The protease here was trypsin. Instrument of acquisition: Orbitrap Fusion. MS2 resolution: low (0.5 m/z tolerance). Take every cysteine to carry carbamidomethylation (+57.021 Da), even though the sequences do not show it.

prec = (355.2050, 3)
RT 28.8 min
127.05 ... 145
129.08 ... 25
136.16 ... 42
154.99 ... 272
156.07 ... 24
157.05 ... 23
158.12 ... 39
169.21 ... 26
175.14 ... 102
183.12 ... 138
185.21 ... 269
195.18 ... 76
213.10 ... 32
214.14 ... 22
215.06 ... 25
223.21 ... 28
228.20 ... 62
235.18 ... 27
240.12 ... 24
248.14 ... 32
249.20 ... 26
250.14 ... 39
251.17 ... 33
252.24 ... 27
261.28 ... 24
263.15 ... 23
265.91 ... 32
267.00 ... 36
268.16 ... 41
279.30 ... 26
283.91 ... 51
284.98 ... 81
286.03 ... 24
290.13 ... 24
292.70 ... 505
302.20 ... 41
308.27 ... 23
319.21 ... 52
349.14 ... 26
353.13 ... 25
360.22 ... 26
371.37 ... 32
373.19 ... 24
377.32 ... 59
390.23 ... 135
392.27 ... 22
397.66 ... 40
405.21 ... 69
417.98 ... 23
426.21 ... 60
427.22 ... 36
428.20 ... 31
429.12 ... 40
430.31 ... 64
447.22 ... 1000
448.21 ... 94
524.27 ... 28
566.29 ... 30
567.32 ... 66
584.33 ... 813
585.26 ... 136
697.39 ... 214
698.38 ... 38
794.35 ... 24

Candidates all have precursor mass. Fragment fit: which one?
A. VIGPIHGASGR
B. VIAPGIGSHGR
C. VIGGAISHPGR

Option A. Number of matched b and y ions: 14 for A, 7 for B and 5 for C.

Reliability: 0.99
Peak labels:
* 175.14 = y1
* 319.21 = y3
* 390.23 = y4
* 447.22 = y5
* 584.33 = y6
* 292.70 = y6^2+
* 697.39 = y7
* 794.35 = y8
* 426.21 = y9^2+
* 213.10 = b2
* 158.12 = y1-NH3
* 302.20 = y3-NH3
* 195.18 = b2-H2O
* 185.21 = a2
* 448.21 = y5 M+1
* 585.26 = y6 M+1
* 698.38 = y7 M+1